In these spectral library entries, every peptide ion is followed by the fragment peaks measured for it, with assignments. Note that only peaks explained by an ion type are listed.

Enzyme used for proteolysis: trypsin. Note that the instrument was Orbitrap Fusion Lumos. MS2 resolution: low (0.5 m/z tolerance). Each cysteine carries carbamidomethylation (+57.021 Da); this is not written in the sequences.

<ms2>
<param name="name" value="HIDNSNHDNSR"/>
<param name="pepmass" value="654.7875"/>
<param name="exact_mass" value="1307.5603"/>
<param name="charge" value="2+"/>
<mz_array>175.11 223.19 251.20 348.23 376.29 480.37 491.35 610.38 611.31 628.41 646.16 742.43 943.45 1058.45 1059.47</mz_array>
<intensity_array>12 100 48 9 27 14 14 11 23 9 30 12 22 58 10</intensity_array>
<assignment>"y1" "a2" "b2" "b3-H2O" "y3" "b4" "y4" "y5-H2O" "y5-NH3" "y5" "parent-H2O(2+)" "y6" "y8" "y9" "y9+i"</assignment>
</ms2>
P(correct): 0.99

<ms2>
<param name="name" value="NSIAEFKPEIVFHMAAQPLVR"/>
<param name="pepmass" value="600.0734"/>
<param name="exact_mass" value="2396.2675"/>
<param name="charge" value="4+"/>
<mz_array>110.19 120.21 157.13 174.15 175.21 202.21 297.24 315.26 369.25 484.42 511.81 585.57 683.44 695.44 733.10 754.51 755.61 804.74 885.54 886.50 1022.60</mz_array>
<intensity_array>29 24 15 24 15 27 15 16 15 36 22 12 25 78 22 42 21 100 30 14 13</intensity_array>
<assignment>"H immonium" "F immonium" "y1-H2O" "a2" "y1" "b2" "b3-H2O" "b3" "b4-NH3 or y3-H2O" "y4" "y9(2+)" "y10(2+)" "y6" "y18(3+)" "y19(3+)" "y7" "y7+i" "y14(2+)" "y8" "y8+i" "y9"</assignment>
</ms2>
P(correct): 0.99